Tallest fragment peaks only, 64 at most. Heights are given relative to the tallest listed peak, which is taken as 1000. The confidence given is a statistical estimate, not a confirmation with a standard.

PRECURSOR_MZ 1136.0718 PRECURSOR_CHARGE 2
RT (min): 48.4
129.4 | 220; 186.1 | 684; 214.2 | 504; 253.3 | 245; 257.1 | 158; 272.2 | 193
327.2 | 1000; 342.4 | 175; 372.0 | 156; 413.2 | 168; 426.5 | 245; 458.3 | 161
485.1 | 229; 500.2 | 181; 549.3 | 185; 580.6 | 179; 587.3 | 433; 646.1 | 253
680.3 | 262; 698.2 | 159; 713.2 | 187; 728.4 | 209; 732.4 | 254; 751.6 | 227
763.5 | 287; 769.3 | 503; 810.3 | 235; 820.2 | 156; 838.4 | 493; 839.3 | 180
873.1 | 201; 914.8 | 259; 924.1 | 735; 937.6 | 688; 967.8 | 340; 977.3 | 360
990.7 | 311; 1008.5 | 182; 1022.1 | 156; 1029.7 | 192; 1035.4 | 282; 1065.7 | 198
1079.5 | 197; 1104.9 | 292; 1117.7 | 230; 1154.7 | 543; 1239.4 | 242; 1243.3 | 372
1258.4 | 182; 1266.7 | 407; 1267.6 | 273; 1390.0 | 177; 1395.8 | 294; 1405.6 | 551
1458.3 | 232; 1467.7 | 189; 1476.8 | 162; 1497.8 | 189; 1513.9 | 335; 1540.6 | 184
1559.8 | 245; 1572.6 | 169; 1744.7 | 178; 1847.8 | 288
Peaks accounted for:
327.2,b3
937.6,y8
186.1,a2
214.2,b2
838.4,y7
587.3,y5
1266.7,y11
1395.8,y12
1267.6,y11 M+1
873.1,y15 2+
1029.7,y18 2+
839.3,y7 M+1
257.1,y2-NH3
Leading candidate: NVLVTGEYELSEVHNQGQVR (confidence 0.99)
Calculated mass: 2270.1291 Da
Error: -0.0 ppm
Backbone bonds with an ion: 8 of 19
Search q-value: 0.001
Protein: MGC64308 protein (tmed10.S, Q7SZ16)
Location: 39-58
Measured neutral mass: 2270.129 Da
Stretches of unproven order: N1-V2, V4-T5, G6-Y8, L10-E12, H14-N15, Q16-R20

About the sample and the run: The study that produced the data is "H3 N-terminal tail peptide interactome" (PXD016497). Taxonomy: Xenopus laevis. Sample conditions: material: egg extract; extract: biotinylated H3.3 N-terminal tail peptide pull-down, streptavidin beads. The protein sample was treated with trypsin for digestion. Setup: Orbitrap Fusion, HCD. The fragment scans are low resolution (about ±0.5 m/z).